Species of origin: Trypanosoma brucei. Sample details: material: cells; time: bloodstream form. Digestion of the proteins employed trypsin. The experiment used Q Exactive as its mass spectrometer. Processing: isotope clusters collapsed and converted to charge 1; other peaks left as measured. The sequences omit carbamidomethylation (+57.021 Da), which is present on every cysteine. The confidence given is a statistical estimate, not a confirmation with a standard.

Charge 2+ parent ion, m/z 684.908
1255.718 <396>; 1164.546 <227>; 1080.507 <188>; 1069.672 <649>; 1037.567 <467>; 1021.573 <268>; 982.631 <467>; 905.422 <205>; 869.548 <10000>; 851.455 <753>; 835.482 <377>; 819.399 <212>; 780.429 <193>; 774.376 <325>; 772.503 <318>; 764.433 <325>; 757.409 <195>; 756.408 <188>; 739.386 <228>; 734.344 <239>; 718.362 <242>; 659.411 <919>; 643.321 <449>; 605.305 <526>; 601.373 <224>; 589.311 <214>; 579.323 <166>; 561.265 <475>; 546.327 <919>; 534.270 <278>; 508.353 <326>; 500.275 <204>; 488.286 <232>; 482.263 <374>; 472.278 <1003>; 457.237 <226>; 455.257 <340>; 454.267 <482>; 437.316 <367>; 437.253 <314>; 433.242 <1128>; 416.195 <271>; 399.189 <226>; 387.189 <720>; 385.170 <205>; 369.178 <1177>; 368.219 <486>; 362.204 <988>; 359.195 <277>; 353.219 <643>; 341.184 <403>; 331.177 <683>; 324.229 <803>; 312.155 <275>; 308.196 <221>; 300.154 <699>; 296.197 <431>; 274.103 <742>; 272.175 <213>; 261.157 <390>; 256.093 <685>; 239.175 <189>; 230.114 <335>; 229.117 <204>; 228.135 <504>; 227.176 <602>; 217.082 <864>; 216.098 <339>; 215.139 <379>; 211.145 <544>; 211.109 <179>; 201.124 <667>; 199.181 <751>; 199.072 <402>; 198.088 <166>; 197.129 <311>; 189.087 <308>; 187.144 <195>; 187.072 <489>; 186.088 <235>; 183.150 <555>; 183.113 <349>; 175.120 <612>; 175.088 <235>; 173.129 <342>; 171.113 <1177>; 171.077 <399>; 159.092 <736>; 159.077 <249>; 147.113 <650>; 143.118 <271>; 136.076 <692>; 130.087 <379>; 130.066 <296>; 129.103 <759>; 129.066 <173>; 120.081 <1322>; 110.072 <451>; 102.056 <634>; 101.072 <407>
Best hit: LGESLPILLATGGK (prob. 0.99)
Modifications: none; Theoretical neutral mass: 1367.8024 Da; Backbone bonds with an ion: 10 of 13; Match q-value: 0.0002; Species: Trypanosoma brucei; Order not fixed by the main ion series: L1-G2, P6-I7
Peak assignments:
102.06	imm. E
129.10	y1-H2O
130.09	y1-NH3
143.12	a2
147.11	y1
159.08	internal TG
171.11	b2
173.13	internal SL-CO
183.11	internal SL-H2O
183.15	internal LP-CO
187.07	internal GE
189.09	internal ES-CO
198.09	internal TGG-H2O
199.07	internal ES-H2O
199.18	internal IL-CO
201.12	internal SL
211.15	internal LP
216.10	internal TGG
217.08	internal ES
227.18	internal IL
230.11	internal ATG
256.09	internal GES-H2O
261.16	y3
274.10	internal GES
300.15	b3
324.23	internal LPI
359.20	a4
362.20	y4
369.18	b4-H2O
387.19	b4
433.24	y5
437.32	internal LPIL
472.28	a5
482.26	b5-H2O
500.28	b5
508.35	internal PILLA
546.33	y6
659.41	y7
869.55	y9
982.63	y10
1069.67	y11